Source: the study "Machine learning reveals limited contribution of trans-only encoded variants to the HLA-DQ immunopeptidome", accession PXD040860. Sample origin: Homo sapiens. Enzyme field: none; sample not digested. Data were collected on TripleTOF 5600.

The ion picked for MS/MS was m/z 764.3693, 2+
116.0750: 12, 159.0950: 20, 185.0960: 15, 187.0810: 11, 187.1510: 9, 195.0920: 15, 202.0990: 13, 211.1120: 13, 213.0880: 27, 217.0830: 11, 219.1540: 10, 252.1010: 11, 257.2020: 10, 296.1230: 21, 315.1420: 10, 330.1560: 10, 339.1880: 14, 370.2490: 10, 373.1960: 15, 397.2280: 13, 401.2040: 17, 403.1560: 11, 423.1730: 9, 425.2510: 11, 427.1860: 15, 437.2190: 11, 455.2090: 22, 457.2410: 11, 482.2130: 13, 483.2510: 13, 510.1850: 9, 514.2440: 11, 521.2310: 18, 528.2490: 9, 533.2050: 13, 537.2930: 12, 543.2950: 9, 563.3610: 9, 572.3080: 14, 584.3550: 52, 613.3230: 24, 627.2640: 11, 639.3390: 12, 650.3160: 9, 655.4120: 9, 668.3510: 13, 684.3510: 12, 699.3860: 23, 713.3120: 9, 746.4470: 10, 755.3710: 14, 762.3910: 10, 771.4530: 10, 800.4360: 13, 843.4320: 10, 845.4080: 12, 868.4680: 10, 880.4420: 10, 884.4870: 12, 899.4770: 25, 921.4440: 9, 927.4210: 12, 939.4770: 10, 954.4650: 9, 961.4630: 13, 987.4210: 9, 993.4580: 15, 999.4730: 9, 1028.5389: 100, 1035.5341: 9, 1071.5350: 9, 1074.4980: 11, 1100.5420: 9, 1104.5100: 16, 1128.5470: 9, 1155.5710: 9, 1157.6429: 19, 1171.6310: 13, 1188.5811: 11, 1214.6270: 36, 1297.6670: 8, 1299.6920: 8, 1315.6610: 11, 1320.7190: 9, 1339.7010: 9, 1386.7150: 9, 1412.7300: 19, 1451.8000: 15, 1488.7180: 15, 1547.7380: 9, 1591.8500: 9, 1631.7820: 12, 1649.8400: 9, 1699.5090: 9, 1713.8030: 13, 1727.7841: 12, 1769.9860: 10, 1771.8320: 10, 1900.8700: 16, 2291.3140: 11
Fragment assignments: 116.0750 is y1, 159.0950 is imm W, 185.0960 is a2, 213.0880 is b2, 296.1230 is b3-H2O, 482.2130 is b4-H2O, 584.3550 is y5, 650.3160 is b11^2+, 699.3860 is y6, 755.3710 is p-H2O^2+, 899.4770 is y8, 1028.5389 is y9, 1214.6270 is y10, 1297.6670 is y11-H2O, 1315.6610 is y11, 1412.7300 is b12
Candidate sequences:
1. DPTWESLDARQLP, confident
Mods: none | Elemental formula: C67H102N18O23 | Calculated mass: 1526.7365 Da | Mass error: -8.2 ppm | Matched intensity: 30% | Backbone bonds with an ion: 8 of 12 | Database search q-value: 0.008 | Protein's organism: Homo sapiens | Measured neutral mass: 1526.724 Da